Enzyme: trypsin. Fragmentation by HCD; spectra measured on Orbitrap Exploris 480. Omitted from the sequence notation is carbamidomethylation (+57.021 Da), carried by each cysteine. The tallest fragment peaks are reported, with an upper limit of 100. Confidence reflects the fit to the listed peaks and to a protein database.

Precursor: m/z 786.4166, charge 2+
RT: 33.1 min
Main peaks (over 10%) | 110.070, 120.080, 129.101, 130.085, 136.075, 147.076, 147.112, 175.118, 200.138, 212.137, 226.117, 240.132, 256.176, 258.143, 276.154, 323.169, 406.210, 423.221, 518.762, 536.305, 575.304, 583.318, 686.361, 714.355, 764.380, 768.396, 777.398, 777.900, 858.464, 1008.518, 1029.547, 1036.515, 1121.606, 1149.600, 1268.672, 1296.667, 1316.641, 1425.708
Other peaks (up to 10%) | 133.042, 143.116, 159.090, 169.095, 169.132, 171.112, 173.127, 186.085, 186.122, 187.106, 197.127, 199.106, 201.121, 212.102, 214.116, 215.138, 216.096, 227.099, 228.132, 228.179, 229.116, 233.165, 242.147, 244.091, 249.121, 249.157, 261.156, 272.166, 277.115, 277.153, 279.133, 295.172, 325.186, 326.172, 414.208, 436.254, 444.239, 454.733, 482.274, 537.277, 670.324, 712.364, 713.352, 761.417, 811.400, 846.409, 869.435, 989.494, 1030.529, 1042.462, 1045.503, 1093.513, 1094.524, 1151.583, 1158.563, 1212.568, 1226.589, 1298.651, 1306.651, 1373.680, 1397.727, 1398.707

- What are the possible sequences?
  RVPETMPPQLFEK (0.99)

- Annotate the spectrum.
  F immonium 120.080
y1-H2O 129.101
y1-NH3 130.085
y1 147.112
int(VP-CO) 169.132
int(VP) 197.127
int(PE-CO) 199.106
int(PQ) 226.117
int(PE) 227.099
a2 228.179
int(LF-CO) 233.165
int(QL) 242.147
int(FE-CO) 249.121
b2 256.176
y2-H2O 258.143
int(LF) 261.156
y2 276.154
int(FE) 277.115
int(PPQ) 323.169
b7^2 406.210
y3 423.221
int(PPQL) 436.254
b8^2 454.733
b4 482.274
b9^2 518.762
y4 536.305
b10^2 575.304
b5 583.318
a6 686.361
int(PPQLFE) 712.364
b12^2 713.352
b6 714.355
y6 761.417
prec-H2O^2 777.398
prec-NH3^2 777.900
b7 811.400
y7 858.464
y8 989.494
a9 1008.518
b9 1036.515
a10 1121.606
b10 1149.600
a11 1268.672
b11 1296.667
y11 1316.641
b12 1425.708

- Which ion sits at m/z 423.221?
  For m/z 423.221, the assignment is y3: the last 3 residues (FEK), charge 1+.

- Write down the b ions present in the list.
  b2, b4, b5, b6, b7, b8, b9, b10, b11 and b12.